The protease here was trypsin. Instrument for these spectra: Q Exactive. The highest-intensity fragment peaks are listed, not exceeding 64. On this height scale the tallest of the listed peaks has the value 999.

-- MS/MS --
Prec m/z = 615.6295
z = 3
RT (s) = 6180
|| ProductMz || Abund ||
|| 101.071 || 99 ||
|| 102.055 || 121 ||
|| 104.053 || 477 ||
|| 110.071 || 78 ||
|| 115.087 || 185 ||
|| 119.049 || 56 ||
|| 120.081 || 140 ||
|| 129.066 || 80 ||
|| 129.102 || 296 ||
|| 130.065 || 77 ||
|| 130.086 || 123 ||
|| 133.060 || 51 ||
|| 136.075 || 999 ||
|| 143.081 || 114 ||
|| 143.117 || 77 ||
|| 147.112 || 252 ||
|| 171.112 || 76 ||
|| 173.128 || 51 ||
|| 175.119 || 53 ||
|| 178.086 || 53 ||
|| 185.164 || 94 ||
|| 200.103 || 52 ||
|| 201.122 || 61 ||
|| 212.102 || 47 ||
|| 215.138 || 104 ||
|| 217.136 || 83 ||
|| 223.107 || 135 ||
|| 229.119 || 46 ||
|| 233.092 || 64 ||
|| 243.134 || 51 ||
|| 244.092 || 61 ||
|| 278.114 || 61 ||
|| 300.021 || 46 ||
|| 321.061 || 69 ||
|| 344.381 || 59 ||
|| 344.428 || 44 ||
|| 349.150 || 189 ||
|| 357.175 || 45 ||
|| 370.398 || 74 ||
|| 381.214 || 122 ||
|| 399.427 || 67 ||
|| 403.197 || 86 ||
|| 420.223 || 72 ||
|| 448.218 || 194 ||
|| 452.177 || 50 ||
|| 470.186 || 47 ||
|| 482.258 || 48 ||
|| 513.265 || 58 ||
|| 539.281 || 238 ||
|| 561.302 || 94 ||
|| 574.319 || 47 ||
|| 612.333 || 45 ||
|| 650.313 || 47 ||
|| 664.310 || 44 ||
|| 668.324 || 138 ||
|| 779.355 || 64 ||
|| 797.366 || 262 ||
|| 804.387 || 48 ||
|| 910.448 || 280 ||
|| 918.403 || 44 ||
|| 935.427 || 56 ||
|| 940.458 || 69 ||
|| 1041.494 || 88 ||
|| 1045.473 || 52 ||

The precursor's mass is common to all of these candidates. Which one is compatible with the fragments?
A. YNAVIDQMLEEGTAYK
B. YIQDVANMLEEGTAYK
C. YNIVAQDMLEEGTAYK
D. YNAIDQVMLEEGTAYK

A; YNAVIDQMLEEGTAYK. Matching the b and y ions to the spectrum gives 14 for A, 10 for B, 12 for C and 12 for D.

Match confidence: 99%
Annotation: {"Q immonium": 101.071, "E immonium": 102.055, "M immonium": 104.053, "y1-18": 129.102, "y1-17": 130.086, "Y immonium": 136.075, "internal AV-28": 143.117, "y1": 147.112, "internal AV": 171.112, "internal ID-28": 201.122, "internal LE-28": 215.138, "internal ID": 229.119, "internal LE": 243.134, "internal DQ": 244.092, "b2": 278.114, "b3": 349.150, "internal IDQ": 357.175, "y3": 381.214, "a4": 420.223, "b4": 448.218, "y4": 482.258, "y5": 539.281, "b5": 561.302, "y6-18": 650.313, "y6": 668.324, "y7-18": 779.355, "y7": 797.366, "b7": 804.387, "y8": 910.448, "b8-17": 918.403, "b8": 935.427, "y9": 1041.494}